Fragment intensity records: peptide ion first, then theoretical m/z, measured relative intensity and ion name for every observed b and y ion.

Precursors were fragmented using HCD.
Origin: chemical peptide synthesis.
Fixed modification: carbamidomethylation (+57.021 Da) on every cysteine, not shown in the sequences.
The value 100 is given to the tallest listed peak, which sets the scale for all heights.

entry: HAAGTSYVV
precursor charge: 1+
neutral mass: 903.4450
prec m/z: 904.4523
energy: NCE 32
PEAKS
mz:209.103, rel_int:100, id:b2
mz:217.155, rel_int:2, id:y2
mz:280.140, rel_int:31, id:b3
mz:337.162, rel_int:20, id:b4
mz:438.210, rel_int:26, id:b5
mz:525.242, rel_int:28, id:b6
mz:688.305, rel_int:52, id:b7
mz:696.356, rel_int:6, id:y7
mz:767.393, rel_int:3, id:y8
mz:787.373, rel_int:52, id:b8

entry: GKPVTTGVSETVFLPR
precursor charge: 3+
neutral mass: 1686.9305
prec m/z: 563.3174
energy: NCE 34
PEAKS
mz:175.119, rel_int:8, id:y1
mz:186.124, rel_int:15, id:b2
mz:242.150, rel_int:1, id:b5^2
mz:266.666, rel_int:1, id:y4^2
mz:272.172, rel_int:21, id:y2
mz:283.176, rel_int:1, id:b3
mz:316.200, rel_int:1, id:y5^2
mz:370.719, rel_int:1, id:b8^2
mz:382.245, rel_int:2, id:b4
mz:385.256, rel_int:20, id:y3
mz:414.235, rel_int:1, id:b9^2
mz:483.293, rel_int:2, id:b5
mz:529.280, rel_int:1, id:b11^2
mz:532.324, rel_int:100, id:y4
mz:584.340, rel_int:2, id:b6
mz:631.393, rel_int:27, id:y5
mz:641.362, rel_int:7, id:b7
mz:732.440, rel_int:23, id:y6
mz:740.430, rel_int:6, id:b8
mz:827.462, rel_int:3, id:b9
mz:861.483, rel_int:6, id:y7
mz:948.515, rel_int:9, id:y8
mz:956.505, rel_int:4, id:b10
mz:1057.552, rel_int:4, id:b11
mz:1104.605, rel_int:1, id:y10
mz:1156.621, rel_int:1, id:b12
mz:1205.652, rel_int:1, id:y11
mz:1306.700, rel_int:1, id:y12

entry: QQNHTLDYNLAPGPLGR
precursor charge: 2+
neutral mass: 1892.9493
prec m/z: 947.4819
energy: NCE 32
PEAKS
mz:175.119, rel_int:13, id:y1
mz:232.140, rel_int:9, id:y2
mz:499.299, rel_int:13, id:y5
mz:596.352, rel_int:100, id:y6
mz:667.389, rel_int:32, id:y7
mz:762.402, rel_int:21, id:y14^2
mz:780.473, rel_int:12, id:y8
mz:894.516, rel_int:23, id:y9
mz:1057.579, rel_int:39, id:y10
mz:1172.606, rel_int:35, id:y11
mz:1285.690, rel_int:41, id:y12
mz:1386.738, rel_int:44, id:y13
mz:1523.797, rel_int:17, id:y14

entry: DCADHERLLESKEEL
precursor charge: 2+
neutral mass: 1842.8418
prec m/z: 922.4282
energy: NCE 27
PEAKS
mz:518.282, rel_int:8, id:y4
mz:605.314, rel_int:16, id:y5
mz:620.275, rel_int:12, id:b10^2
mz:691.867, rel_int:21, id:y11^2
mz:727.838, rel_int:45, id:b12^2
mz:734.357, rel_int:6, id:y6
mz:792.360, rel_int:54, id:b13^2
mz:856.881, rel_int:100, id:b14^2
mz:864.915, rel_int:42, id:y14^2
mz:1110.500, rel_int:9, id:b9
mz:1239.542, rel_int:13, id:b10

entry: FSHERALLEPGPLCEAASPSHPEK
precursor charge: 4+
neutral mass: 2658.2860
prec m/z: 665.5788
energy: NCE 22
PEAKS
mz:147.113, rel_int:4, id:y1
mz:235.108, rel_int:5, id:b2
mz:276.155, rel_int:1, id:y2
mz:347.680, rel_int:12, id:y6^2
mz:364.677, rel_int:2, id:b6^2
mz:372.167, rel_int:2, id:b3
mz:373.208, rel_int:18, id:y3
mz:391.196, rel_int:16, id:y7^2
mz:421.219, rel_int:12, id:b7^2
mz:426.714, rel_int:9, id:y8^2
mz:445.567, rel_int:12, id:b12^3
mz:462.233, rel_int:11, id:y9^2
mz:474.894, rel_int:3, id:y13^3
mz:477.761, rel_int:18, id:b8^2
mz:483.261, rel_int:6, id:b13^3
mz:510.267, rel_int:2, id:y4
mz:526.252, rel_int:42, id:y15^3
mz:526.754, rel_int:6, id:y10^2
mz:536.605, rel_int:12, id:b14^3
mz:542.283, rel_int:100, id:b9^2
mz:569.267, rel_int:3, id:y16^3
mz:579.619, rel_int:19, id:b15^3
mz:590.809, rel_int:3, id:b10^2
mz:597.299, rel_int:6, id:y5
mz:603.298, rel_int:37, id:b16^3
mz:606.769, rel_int:10, id:y11^2
mz:606.961, rel_int:2, id:y17^3
mz:619.320, rel_int:22, id:b11^2
mz:626.977, rel_int:10, id:b17^3
mz:644.656, rel_int:2, id:y18^3
mz:655.988, rel_int:11, id:b18^3
mz:663.311, rel_int:3, id:y12^2
mz:667.846, rel_int:6, id:b12^2
mz:668.335, rel_int:4, id:y19^3
mz:694.352, rel_int:50, id:y6
mz:711.838, rel_int:5, id:y13^2
mz:724.388, rel_int:37, id:b13^2
mz:740.348, rel_int:4, id:y14^2
mz:763.036, rel_int:7, id:b21^3
mz:763.383, rel_int:17, id:y21^3
mz:781.384, rel_int:34, id:y7
mz:788.875, rel_int:72, id:y15^2
mz:804.404, rel_int:16, id:b14^2
mz:809.069, rel_int:8, id:y22^3
mz:838.401, rel_int:5, id:b23^3
mz:841.432, rel_int:6, id:b7
mz:852.421, rel_int:29, id:y8
mz:868.925, rel_int:20, id:b15^2
mz:904.443, rel_int:16, id:b16^2
mz:909.938, rel_int:5, id:y17^2
mz:923.458, rel_int:10, id:y9
mz:939.962, rel_int:8, id:b17^2
mz:954.516, rel_int:5, id:b8
mz:1052.501, rel_int:7, id:y10
mz:1083.558, rel_int:17, id:b9

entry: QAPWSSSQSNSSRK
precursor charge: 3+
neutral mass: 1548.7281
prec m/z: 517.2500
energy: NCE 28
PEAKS
mz:147.113, rel_int:3, id:y1
mz:200.103, rel_int:12, id:b2
mz:239.143, rel_int:1, id:y4^2
mz:296.164, rel_int:1, id:y5^2
mz:297.156, rel_int:1, id:b3
mz:303.214, rel_int:1, id:y2
mz:339.680, rel_int:2, id:y6^2
mz:390.246, rel_int:1, id:y3
mz:403.709, rel_int:2, id:y7^2
mz:447.225, rel_int:5, id:y8^2
mz:477.278, rel_int:3, id:y4
mz:483.235, rel_int:1, id:b4
mz:490.741, rel_int:9, id:y9^2
mz:534.257, rel_int:34, id:y10^2
mz:591.321, rel_int:4, id:y5
mz:627.297, rel_int:22, id:y11^2
mz:675.823, rel_int:100, id:y12^2
mz:678.353, rel_int:8, id:y6
mz:702.319, rel_int:1, id:b13^2
mz:711.342, rel_int:4, id:y13^2
mz:806.411, rel_int:2, id:y7
mz:893.444, rel_int:2, id:y8
mz:980.476, rel_int:1, id:y9
mz:1067.508, rel_int:5, id:y10
mz:1253.587, rel_int:1, id:y11

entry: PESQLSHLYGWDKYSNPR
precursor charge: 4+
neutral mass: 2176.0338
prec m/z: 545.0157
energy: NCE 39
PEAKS
mz:175.119, rel_int:47, id:y1
mz:227.103, rel_int:25, id:b2
mz:272.172, rel_int:22, id:y2
mz:314.135, rel_int:3, id:b3
mz:382.706, rel_int:7, id:y6^2
mz:386.215, rel_int:9, id:y3
mz:390.188, rel_int:14, id:b7^2
mz:440.220, rel_int:6, id:y7^2
mz:442.193, rel_int:12, id:b4
mz:446.730, rel_int:4, id:b8^2
mz:473.247, rel_int:81, id:y4
mz:528.261, rel_int:4, id:b9^2
mz:555.277, rel_int:4, id:b5
mz:561.770, rel_int:9, id:y9^2
mz:636.310, rel_int:100, id:y5
mz:642.309, rel_int:8, id:b6
mz:643.302, rel_int:16, id:y10^2
mz:699.844, rel_int:8, id:y11^2
mz:764.405, rel_int:33, id:y6
mz:768.373, rel_int:11, id:y12^2
mz:779.368, rel_int:9, id:b7
mz:811.889, rel_int:7, id:y13^2
mz:868.431, rel_int:6, id:y14^2
mz:879.432, rel_int:21, id:y7
mz:892.452, rel_int:3, id:b8
mz:1065.511, rel_int:5, id:y8
mz:1122.533, rel_int:19, id:y9
mz:1285.596, rel_int:17, id:y10
mz:1398.680, rel_int:5, id:y11

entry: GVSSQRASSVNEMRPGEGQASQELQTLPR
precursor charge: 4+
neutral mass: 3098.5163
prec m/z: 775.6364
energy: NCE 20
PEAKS
mz:157.097, rel_int:1, id:b2
mz:175.119, rel_int:1, id:y1
mz:272.172, rel_int:8, id:y2
mz:364.227, rel_int:1, id:y6^2
mz:385.256, rel_int:3, id:y3
mz:428.748, rel_int:1, id:y7^2
mz:486.303, rel_int:5, id:y4
mz:492.777, rel_int:1, id:y8^2
mz:536.293, rel_int:1, id:y9^2
mz:571.812, rel_int:1, id:y10^2
mz:601.792, rel_int:1, id:b12^2
mz:614.362, rel_int:6, id:y5
mz:653.310, rel_int:1, id:b19^3
mz:667.312, rel_int:1, id:b13^2
mz:676.989, rel_int:2, id:b20^3
mz:705.999, rel_int:1, id:b21^3
mz:727.446, rel_int:4, id:y6
mz:745.362, rel_int:3, id:b14^2
mz:747.374, rel_int:1, id:y20^3
mz:748.686, rel_int:1, id:b22^3
mz:776.385, rel_int:100, id:y21^3
mz:791.700, rel_int:4, id:b23^3
mz:829.394, rel_int:1, id:b24^3
mz:856.489, rel_int:3, id:y7
mz:860.422, rel_int:1, id:b9
mz:872.081, rel_int:1, id:b25^3
mz:886.921, rel_int:1, id:b17^2
mz:905.763, rel_int:2, id:b26^3
mz:915.432, rel_int:1, id:b18^2
mz:943.458, rel_int:1, id:b27^3
mz:959.490, rel_int:1, id:b10
mz:979.461, rel_int:4, id:b19^2
mz:981.816, rel_int:1, id:y27^3
mz:984.547, rel_int:2, id:y8
mz:1014.979, rel_int:6, id:b20^2
mz:1058.495, rel_int:3, id:b21^2
mz:1071.024, rel_int:1, id:y19^2
mz:1122.525, rel_int:1, id:b22^2
mz:1187.046, rel_int:3, id:b23^2
mz:1243.588, rel_int:1, id:b24^2

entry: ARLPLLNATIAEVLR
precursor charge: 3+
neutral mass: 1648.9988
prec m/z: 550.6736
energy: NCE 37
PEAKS
mz:175.119, rel_int:16, id:y1
mz:219.645, rel_int:3, id:b4^2
mz:276.187, rel_int:1, id:b5^2
mz:288.203, rel_int:5, id:y2
mz:294.179, rel_int:1, id:y5^2
mz:332.729, rel_int:3, id:b6^2
mz:341.230, rel_int:12, id:b3
mz:350.721, rel_int:1, id:y6^2
mz:387.271, rel_int:17, id:y3
mz:389.750, rel_int:6, id:b7^2
mz:425.269, rel_int:7, id:b8^2
mz:438.282, rel_int:4, id:b4
mz:475.793, rel_int:1, id:b9^2
mz:516.314, rel_int:27, id:y4
mz:551.366, rel_int:59, id:b5
mz:587.351, rel_int:100, id:y5
mz:664.450, rel_int:38, id:b6
mz:700.435, rel_int:48, id:y6
mz:778.493, rel_int:26, id:b7
mz:801.483, rel_int:33, id:y7
mz:849.531, rel_int:10, id:b8
mz:872.520, rel_int:11, id:y8
mz:950.578, rel_int:8, id:b9
mz:986.563, rel_int:9, id:y9
mz:1063.662, rel_int:1, id:b10
mz:1099.647, rel_int:1, id:y10
mz:1263.742, rel_int:1, id:b12

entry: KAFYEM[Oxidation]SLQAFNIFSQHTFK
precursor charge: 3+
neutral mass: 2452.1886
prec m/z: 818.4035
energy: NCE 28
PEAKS
mz:147.113, rel_int:15, id:y1
mz:200.139, rel_int:13, id:b2
mz:294.181, rel_int:8, id:y2
mz:347.208, rel_int:12, id:b3
mz:395.229, rel_int:12, id:y3
mz:437.194, rel_int:6, id:b7^2
mz:447.727, rel_int:13, id:y7^2
mz:493.736, rel_int:6, id:b8^2
mz:504.269, rel_int:9, id:y8^2
mz:510.271, rel_int:8, id:b4
mz:532.288, rel_int:15, id:y4
mz:557.766, rel_int:21, id:b9^2
mz:561.291, rel_int:11, id:y9^2
mz:593.284, rel_int:27, id:b10^2
mz:634.825, rel_int:16, id:y10^2
mz:639.314, rel_int:15, id:b5
mz:666.818, rel_int:8, id:b11^2
mz:723.840, rel_int:9, id:b12^2
mz:747.378, rel_int:48, id:y6
mz:780.382, rel_int:14, id:b13^2
mz:786.349, rel_int:10, id:b6
mz:834.431, rel_int:6, id:y14^2
mz:873.381, rel_int:19, id:b7
mz:894.447, rel_int:100, id:y7
mz:907.948, rel_int:7, id:y15^2
mz:986.465, rel_int:28, id:b8
mz:1007.531, rel_int:25, id:y8
mz:1114.524, rel_int:20, id:b9
mz:1121.574, rel_int:43, id:y9
mz:1185.561, rel_int:26, id:b10
mz:1268.642, rel_int:9, id:y10
mz:1446.672, rel_int:9, id:b12

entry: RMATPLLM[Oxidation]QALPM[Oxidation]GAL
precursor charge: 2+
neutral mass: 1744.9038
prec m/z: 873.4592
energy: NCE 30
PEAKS
mz:132.102, rel_int:2, id:y1
mz:203.139, rel_int:1, id:y2
mz:260.160, rel_int:1, id:y3
mz:288.149, rel_int:1, id:b2
mz:359.186, rel_int:2, id:b3
mz:407.196, rel_int:3, id:y4
mz:460.234, rel_int:13, id:b4
mz:465.749, rel_int:4, id:b8^2
mz:504.249, rel_int:100, id:y5
mz:529.778, rel_int:6, id:b9^2
mz:557.286, rel_int:2, id:b5
mz:565.296, rel_int:15, id:b10^2
mz:617.333, rel_int:5, id:y6
mz:621.839, rel_int:2, id:b11^2
mz:670.365, rel_int:8, id:b12^2
mz:670.370, rel_int:8, id:b6
mz:783.455, rel_int:14, id:b7
mz:930.490, rel_int:5, id:b8
mz:1058.549, rel_int:3, id:b9
mz:1129.586, rel_int:13, id:b10
mz:1242.670, rel_int:71, id:b11

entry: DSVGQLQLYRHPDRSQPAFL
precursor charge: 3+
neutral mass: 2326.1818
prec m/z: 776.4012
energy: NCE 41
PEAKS
mz:132.102, rel_int:32, id:y1
mz:203.066, rel_int:96, id:b2
mz:279.170, rel_int:63, id:y2
mz:302.135, rel_int:14, id:b3
mz:359.156, rel_int:19, id:b4
mz:447.260, rel_int:32, id:y4
mz:487.215, rel_int:7, id:b5
mz:575.319, rel_int:6, id:y5
mz:662.349, rel_int:14, id:y11^2
mz:662.351, rel_int:14, id:y6
mz:697.862, rel_int:10, id:b12^2
mz:743.881, rel_int:17, id:y12^2
mz:800.423, rel_int:21, id:y13^2
mz:818.452, rel_int:63, id:y7
mz:841.441, rel_int:7, id:b8
mz:864.452, rel_int:43, id:y14^2
mz:920.995, rel_int:38, id:y15^2
mz:940.972, rel_int:7, id:b16^2
mz:985.024, rel_int:8, id:y16^2
mz:1013.534, rel_int:100, id:y17^2
mz:1030.532, rel_int:57, id:y9
mz:1063.069, rel_int:9, id:y18^2
mz:1167.591, rel_int:27, id:y10